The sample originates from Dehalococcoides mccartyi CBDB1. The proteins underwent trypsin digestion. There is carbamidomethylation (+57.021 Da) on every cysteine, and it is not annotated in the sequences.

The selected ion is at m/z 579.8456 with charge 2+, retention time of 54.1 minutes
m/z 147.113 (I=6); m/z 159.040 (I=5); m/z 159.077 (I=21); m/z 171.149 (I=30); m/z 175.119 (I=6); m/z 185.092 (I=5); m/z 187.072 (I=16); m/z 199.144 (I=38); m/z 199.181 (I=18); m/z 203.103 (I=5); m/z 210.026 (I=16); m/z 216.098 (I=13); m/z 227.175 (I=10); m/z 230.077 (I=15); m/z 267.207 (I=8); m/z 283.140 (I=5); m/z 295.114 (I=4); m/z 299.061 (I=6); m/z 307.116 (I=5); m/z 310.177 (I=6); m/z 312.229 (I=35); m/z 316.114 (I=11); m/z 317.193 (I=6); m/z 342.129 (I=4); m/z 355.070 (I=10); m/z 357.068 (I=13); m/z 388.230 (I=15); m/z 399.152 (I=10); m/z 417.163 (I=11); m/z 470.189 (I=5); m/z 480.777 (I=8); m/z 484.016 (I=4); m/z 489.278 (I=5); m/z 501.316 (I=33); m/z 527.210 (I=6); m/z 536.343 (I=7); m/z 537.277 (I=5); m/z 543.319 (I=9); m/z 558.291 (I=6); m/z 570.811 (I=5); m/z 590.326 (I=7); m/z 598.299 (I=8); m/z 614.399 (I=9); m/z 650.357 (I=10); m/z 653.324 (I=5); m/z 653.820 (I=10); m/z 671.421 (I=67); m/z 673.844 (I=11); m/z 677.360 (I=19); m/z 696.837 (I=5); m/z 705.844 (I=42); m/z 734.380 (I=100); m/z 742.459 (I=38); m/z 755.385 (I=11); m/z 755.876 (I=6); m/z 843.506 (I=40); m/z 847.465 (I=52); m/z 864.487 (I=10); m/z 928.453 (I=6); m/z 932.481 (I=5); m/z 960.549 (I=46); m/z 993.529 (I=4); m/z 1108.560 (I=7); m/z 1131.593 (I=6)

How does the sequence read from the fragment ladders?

With a charge of 2+, the precursor at m/z 579.8456 amounts to 1157.677 Da as a neutral molecule.

y series from the C-terminal end, starting value H2O + H+ (19.018):
y1 175.119: +156.101 = R
y? 489.278: +314.159 = a gap that fits K + W (order open)
y? 590.326: +101.048 = T
y? 677.360: +87.034 = S
y? 734.380: +57.020 = G
y? 847.465: +113.085 = L/I
y? 960.549: +113.084 = L/I
Whole peptide (MH+) minus the last y ion: 198.13 = tentatively V + V

b ions read from the N-terminal end; the starting point is a proton (1.007):
b2 199.144: +198.137 = tentatively V + V
b3 312.229: +113.085 = L/I

That gives {198.137}LLGST{314.159}R; these steps do not settle the rest. L = Leu or Ile.

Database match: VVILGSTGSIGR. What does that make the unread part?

VV accounts for the 198.137 gap (calc. 198.137).
GSIG accounts for the 314.159 gap (calc. 314.159).
The peptide's calculated mass is 1157.677 Da.

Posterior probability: 99%
Assigned peaks: y1 at 175.119, y5 at 489.278, y6 at 590.326, y7 at 677.360, y8 at 734.380, y9 at 847.465, y10 at 960.549, y10^2+ at 480.777, b2 at 199.144, b3 at 312.229, a2 at 171.149
Likely co-fragmented peptide: DAETAGILAAAR, 2+, precursor 579.81. Ions: b2 at 187.072, b3 at 316.114, y3 at 317.193, y4 at 388.230, b4 at 417.163, y5 at 501.316, y6 at 614.399, y7 at 671.421, y8 at 742.459, y9 at 843.506